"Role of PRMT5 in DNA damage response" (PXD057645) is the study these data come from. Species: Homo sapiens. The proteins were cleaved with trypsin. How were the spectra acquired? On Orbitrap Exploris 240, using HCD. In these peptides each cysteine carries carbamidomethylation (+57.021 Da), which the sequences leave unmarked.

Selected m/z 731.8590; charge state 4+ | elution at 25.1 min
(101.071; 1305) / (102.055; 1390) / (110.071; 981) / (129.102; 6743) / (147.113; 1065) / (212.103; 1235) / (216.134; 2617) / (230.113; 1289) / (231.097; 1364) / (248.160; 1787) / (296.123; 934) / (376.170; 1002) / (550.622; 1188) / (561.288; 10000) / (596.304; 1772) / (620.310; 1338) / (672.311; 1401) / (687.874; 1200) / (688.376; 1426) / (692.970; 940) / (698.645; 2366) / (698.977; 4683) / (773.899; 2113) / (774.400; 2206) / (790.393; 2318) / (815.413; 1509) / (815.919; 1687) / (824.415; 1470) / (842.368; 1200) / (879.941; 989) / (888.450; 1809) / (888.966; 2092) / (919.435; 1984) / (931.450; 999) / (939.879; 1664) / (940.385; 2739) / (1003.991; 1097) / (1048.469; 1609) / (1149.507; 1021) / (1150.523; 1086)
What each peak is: 147.113 y(1); 248.160 y(2); 561.288 y(5); 790.393 y(7); 919.435 y(8); 1048.469 y(9); 129.102 b(2)^2+; 687.874 b(11)^2+; 773.899 b(13)^2+; 824.415 b(14)^2+; 888.450 b(15)^2+; 815.413 b(14)-H2O^2+; 879.941 b(15)-NH3^2+; 212.103 TQ-H2O internal; 230.113 TQ internal; 231.097 TE internal; 376.170 PFM internal; 101.071 imm. Q; 102.055 imm. E; 688.376 b(11)^2+ 13C; 774.400 b(13)^2+ 13C; 815.919 b(14)-H2O^2+ 13C
Candidate sequences:
1. KKKKPFMLDEEGDTQTEETQPSETK (highly likely, 90%)
Modified residues: none; Chemical formula: C124H202N32O47S; Calculated monoisotopic mass: 2923.4121 Da; Explained intensity: 61%; Protein: Eukaryotic translation initiation factor 2 subunit 2 (EIF2S2, P20042); Protein positions: 18-42; Precursor neutral mass: 2923.407 Da; Order not shown by the fragments: K3-E11, G12-D13, T19-Q20, P21-E23